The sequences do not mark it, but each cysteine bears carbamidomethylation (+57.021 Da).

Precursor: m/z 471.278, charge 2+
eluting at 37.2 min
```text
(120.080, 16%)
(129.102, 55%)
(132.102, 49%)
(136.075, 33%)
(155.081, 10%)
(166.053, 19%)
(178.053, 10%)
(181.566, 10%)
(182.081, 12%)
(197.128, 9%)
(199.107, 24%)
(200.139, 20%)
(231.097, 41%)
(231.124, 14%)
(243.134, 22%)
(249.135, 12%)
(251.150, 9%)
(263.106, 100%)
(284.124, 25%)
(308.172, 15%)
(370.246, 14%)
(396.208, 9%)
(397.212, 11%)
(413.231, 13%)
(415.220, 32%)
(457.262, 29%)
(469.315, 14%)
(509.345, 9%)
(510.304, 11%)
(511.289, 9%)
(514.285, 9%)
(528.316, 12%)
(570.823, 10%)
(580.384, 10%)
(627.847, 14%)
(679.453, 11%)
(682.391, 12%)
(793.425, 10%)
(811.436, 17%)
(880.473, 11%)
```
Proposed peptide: VAKAVPLPM[Oxidation] (0.98)
Modifications: oxidation on M9; Calculated monoisotopic mass: 940.5416 Da; Matched intensity: 25%; Cleavages seen: 4 of 8; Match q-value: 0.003; Measured neutral mass: 940.541 Da; Cleavage: one end was not made by the enzyme; Order not fixed by the main ion series: V1-A4, P6-L7
Fragment ions: 166.053 y1 | 199.107 y2-CH4SO | 263.106 y2 | 370.246 b4 | 413.231 y8-NH3++ | 469.315 b5 | 679.453 b7

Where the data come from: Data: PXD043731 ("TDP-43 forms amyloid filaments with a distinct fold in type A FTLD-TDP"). The sample derives from Homo sapiens. The proteins were cleaved with chymotrypsin. Instrument: Orbitrap Eclipse, HCD.